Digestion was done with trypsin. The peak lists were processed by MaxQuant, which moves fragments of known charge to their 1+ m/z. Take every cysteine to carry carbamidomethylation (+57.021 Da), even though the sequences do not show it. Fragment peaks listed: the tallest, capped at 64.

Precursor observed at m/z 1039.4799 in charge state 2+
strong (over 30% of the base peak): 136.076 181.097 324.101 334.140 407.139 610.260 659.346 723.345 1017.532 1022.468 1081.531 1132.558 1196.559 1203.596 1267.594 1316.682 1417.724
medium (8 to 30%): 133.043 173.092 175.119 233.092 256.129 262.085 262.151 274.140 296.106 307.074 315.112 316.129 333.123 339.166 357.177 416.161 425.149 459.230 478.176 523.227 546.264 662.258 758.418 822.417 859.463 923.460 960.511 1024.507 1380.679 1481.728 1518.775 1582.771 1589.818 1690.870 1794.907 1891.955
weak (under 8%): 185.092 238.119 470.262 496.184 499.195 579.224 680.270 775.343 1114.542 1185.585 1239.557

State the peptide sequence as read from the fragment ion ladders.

The 2+ precursor at m/z 1039.4799 corresponds to a neutral mass of 2076.945 Da.

y ladder as read from the C-terminus, with water plus a proton (19.018) as the base:
y1 175.119: +156.101 = R
y2 262.151: +87.032 = S
y? 523.227: +261.076 = tentatively C(+57.02) + T, or M(+15.99) + N, order unknown
y? 610.260: +87.033 = S
y? 723.345: +113.085 = L/I
y? 822.417: +99.072 = V
y? 923.460: +101.043 = T
y? 1024.507: +101.047 = T
y? 1081.531: +57.024 = G
y? 1196.559: +115.028 = D
y? 1267.594: +71.035 = A
y? 1380.679: +113.085 = L/I
y? 1481.728: +101.049 = T
y? 1582.771: +101.043 = T
What is left from the last y ion to MH+: 495.18 = a gap, not read here

The b series is read from the N-terminus and starts from a proton (1.007):
b2 324.101: +323.094 = tentatively C(+57.02) + Y, order unknown
b3 425.149: +101.048 = T
b4 496.184: +71.035 = A

Result: (323.094 Da)TATTLADGTTVLS(261.076 Da)SR, incomplete where a mass is shown. I and L are not distinguished.

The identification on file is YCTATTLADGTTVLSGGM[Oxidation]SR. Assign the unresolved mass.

YC[Carbamidomethyl] weighs 323.094, for the gap of 323.094.
GGM[Oxidation] weighs 261.078, for the gap of 261.076.
Its calculated mass is 2076.946 Da, and the precursor gives 2076.945.

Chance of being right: 99%
Peak identities: 1203.596: y13-CH4SO; 1017.532: y11-CH4SO; 1132.558: y12-CH4SO; 1267.594: y13; 136.076: immonium Y; 324.101: b2; 1316.682: y14-CH4SO; 1417.724: y15-CH4SO; 610.260: y6; 1081.531: y11; 1196.559: y12; 723.345: y7; 407.139: b3-H2O; 659.346: y7-CH4SO; 546.264: y6-CH4SO; 1518.775: y16-CH4SO; 1481.728: y15; 1380.679: y14; 425.149: b3; 859.463: y9-CH4SO; 175.119: y1; 923.460: y9; 523.227: y5; 1582.771: y16; 478.176: b4-H2O; 459.230: y5-CH4SO; 133.043: immonium C(cam); 1589.818: y17-CH4SO; 256.129: internal-TAT-H2O; 822.417: y8; 758.418: y8-CH4SO; 315.112: internal-CTA-H2O; 262.085: internal-GGM[Oxidation]; 296.106: a2; 333.123: internal-CTA; 1024.507: y10; 262.151: y2; 357.177: internal-LADG; 1690.870: y18-CH4SO; 274.140: internal-TAT; 960.511: y10-CH4SO; 496.184: b4; 579.224: b5-H2O; 680.270: b6-H2O